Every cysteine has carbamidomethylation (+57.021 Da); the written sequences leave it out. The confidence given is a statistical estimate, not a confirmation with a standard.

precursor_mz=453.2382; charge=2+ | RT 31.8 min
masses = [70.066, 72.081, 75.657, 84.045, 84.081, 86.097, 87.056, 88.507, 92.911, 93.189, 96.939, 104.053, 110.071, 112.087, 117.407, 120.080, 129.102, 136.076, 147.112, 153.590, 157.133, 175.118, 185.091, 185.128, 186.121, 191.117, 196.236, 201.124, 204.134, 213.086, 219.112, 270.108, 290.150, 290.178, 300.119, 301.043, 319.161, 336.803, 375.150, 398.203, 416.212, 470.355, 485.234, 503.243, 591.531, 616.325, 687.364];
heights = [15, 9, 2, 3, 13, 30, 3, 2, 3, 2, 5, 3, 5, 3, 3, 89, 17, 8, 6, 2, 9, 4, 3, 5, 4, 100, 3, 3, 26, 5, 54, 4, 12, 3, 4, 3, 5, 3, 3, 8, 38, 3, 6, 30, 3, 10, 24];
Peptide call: AFAISPDGK
Est. probability: 0.99
Modified residues: none; Intensity explained: 87%; Cleavages seen: 7 of 8; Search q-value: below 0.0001; Protein match: Uncharacterized protein (NITMOv2_3628, A0A0K2GGD6); Position in protein: 294-302; Protein's organism: Nitrospira moscoviensis; Neutral mass: 904.462 Da; Residues the ladder does not order: A1-F2
Peak labels: 70.066 immonium P; 84.081 immonium K-NH3; 86.097 immonium L/I; 120.080 immonium F; 129.102 y(1)-H2O; 147.112 y(1); 157.133 internal AI-CO; 185.091 internal SP; 185.128 internal AI; 186.121 y(2)-H2O; 191.117 a(2); 201.124 internal IS; 204.134 y(2); 213.086 internal PD; 219.112 b(2); 270.108 internal PDG; 290.150 b(3); 300.119 internal SPD; 319.161 y(3); 398.203 y(4)-H2O; 416.212 y(4); 485.234 y(5)-H2O; 503.243 y(5); 616.325 y(6); 687.364 y(7)

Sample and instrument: The sample is from Nitrospira moscoviensis. Sample details: run type: fraction series; strain: M-1; genome: NZ_CP011801.1; material: cells; medium: NOB mineral salts medium with nitrite; setting: membrane bioreactor, steady state; extract: soluble protein fraction, high pH reversed-phase fractionated; fraction: high pH fraction 8. The proteins underwent trypsin digestion. MS/MS acquired on Q Exactive.